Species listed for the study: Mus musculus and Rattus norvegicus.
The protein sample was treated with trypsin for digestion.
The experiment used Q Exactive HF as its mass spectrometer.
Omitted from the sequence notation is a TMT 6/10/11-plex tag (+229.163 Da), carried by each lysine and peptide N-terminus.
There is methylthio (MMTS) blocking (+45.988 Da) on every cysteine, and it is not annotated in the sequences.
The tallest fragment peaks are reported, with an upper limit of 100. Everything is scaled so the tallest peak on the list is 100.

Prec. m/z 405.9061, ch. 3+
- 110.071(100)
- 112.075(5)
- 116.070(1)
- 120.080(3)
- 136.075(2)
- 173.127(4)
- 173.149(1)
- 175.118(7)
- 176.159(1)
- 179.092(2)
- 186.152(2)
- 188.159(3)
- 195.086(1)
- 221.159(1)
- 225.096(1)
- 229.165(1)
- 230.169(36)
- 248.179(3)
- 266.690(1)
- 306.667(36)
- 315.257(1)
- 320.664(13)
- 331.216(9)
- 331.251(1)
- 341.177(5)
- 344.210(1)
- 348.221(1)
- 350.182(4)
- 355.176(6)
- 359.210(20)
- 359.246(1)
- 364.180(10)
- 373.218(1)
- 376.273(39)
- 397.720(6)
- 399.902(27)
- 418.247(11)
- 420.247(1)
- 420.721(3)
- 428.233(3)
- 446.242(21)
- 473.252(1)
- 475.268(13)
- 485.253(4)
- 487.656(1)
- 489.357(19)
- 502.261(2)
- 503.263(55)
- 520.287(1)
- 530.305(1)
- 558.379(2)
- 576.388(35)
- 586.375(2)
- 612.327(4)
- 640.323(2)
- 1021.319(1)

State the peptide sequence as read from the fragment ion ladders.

The precursor has m/z 405.9061 and charge 3+, which gives a neutral mass of 1214.696 Da.

The y series goes from the C-terminus, and its starting value is water plus a proton (19.018):
y1 376.273: +357.255 = K(+229.16)
y2 489.357: +113.084 = L/I
y3 576.388: +87.031 = S
Gap between the last y ion and the whole peptide (MH+): 639.32 = an unresolved gap

b series, N-terminal residue first, counted from a proton (1.007):
b1 359.210: +358.203 = E with the terminal +229.16
b2 446.242: +87.032 = S
b3 503.263: +57.021 = G
b4 640.323: +137.060 = H
Between the last b ion and the whole peptide (MH+ - H2O): 557.37 = an unresolved gap

The matched sequence, ESGHSLK, has a theoretical mass of 1214.702 Da. Note that the steps do not separate L from I.

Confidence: high, 99%
Ions assigned: 110.071 = H immonium; 195.086 = int(GH); 225.096 = int(HS); 230.169 = cleaved tag; 320.664 = b4++; 331.216 = a1; 348.221 = y4-H2O++; 355.176 = b5-H2O++; 359.210 = b1; 359.246 = y1-NH3; 364.180 = b5++; 376.273 = y1; 399.902 = prec-H2O+++; 418.247 = a2; 420.247 = y6-H2O++; 420.721 = b6++; 428.233 = b2-H2O; 446.242 = b2; 475.268 = a3; 485.253 = b3-H2O; 489.357 = y2; 503.263 = b3; 558.379 = y3-H2O; 576.388 = y3; 612.327 = a4; 640.323 = b4